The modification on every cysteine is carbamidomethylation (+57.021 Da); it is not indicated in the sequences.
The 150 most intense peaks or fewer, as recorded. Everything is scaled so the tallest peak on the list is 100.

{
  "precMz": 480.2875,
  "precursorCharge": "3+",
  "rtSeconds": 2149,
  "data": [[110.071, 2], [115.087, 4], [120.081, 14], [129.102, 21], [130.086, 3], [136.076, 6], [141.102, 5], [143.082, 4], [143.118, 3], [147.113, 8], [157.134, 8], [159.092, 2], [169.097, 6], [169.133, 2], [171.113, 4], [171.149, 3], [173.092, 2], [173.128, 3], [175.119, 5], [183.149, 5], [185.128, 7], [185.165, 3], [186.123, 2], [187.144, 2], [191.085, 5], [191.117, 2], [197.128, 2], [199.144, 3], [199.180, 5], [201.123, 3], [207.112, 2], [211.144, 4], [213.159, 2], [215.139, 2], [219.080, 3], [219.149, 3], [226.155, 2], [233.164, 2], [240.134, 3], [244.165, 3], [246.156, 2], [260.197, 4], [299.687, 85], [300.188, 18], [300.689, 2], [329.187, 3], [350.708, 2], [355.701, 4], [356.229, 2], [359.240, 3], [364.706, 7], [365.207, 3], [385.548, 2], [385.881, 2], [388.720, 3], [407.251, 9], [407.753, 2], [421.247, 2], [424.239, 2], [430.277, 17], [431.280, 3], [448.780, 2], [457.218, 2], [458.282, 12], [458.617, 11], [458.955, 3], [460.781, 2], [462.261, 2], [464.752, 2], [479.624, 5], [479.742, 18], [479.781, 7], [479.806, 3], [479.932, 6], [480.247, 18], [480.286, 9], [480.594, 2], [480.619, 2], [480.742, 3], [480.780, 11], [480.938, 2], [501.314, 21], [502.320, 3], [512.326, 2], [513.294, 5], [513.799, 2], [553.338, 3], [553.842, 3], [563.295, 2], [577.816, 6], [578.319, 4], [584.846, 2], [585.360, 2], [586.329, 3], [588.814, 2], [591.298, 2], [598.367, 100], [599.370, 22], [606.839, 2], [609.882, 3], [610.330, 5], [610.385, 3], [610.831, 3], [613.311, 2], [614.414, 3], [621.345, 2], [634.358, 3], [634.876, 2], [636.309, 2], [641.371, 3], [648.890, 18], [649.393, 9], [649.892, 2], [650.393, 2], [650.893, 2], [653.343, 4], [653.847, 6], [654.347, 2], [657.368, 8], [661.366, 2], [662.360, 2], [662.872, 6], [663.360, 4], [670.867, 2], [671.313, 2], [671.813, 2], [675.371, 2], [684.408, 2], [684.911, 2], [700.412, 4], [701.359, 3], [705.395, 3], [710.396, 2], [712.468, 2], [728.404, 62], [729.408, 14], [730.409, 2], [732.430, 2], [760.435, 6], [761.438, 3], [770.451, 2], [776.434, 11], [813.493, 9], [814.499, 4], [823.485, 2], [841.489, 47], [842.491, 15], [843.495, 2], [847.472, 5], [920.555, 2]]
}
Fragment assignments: 175.119 is y1; 246.156 is y2; 359.240 is y3; 430.277 is y4; 501.314 is y5; 598.367 is y6; 299.687 is y6++; 356.229 is y7++; 648.890 is y13++; 684.408 is y14++; 143.082 is b2; 586.329 is b6; 657.368 is b7; 329.187 is b7++; 728.404 is b8; 364.706 is b8++; 841.489 is b9; 421.247 is b9++; 710.396 is b8-H2O; 355.701 is b8-H2O++; 823.485 is b9-H2O; 115.087 is a2; 700.412 is a8; 813.493 is a9; 480.286 is precursor+++; 141.102 is internal PA-CO; 157.134 is internal LA-CO; 169.097 is internal PA; 183.149 is internal IP-CO; 185.128 is internal LA; 211.144 is internal IP; 240.134 is internal PAA; 300.188 is y6++ 13C; 300.689 is y6++ 13C2; 365.207 is b8++ 13C; 431.280 is y4 13C; 480.619 is precursor+++ 13C; 502.320 is y5 13C; 599.370 is y6 13C; 649.393 is y13++ 13C; 649.892 is y13++ 13C2; 650.393 is y13++ 13C3; 684.911 is y14++ 13C; 729.408 is b8 13C; 730.409 is b8 13C2; 814.499 is a9 13C; 842.491 is b9 13C; 843.495 is b9 13C2
Rank 1: AASSRLAAIPAALAR (secure, 99%)
Modifications: none
Theoretical neutral mass: 1437.8416 Da
Precursor neutral mass: 1437.841 Da
Residues whose order the peaks leave open: S3-L6

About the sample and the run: Conditions of this sample: run type: standard. Peptide fragmentation: HCD. These are synthetic peptides, not a digest.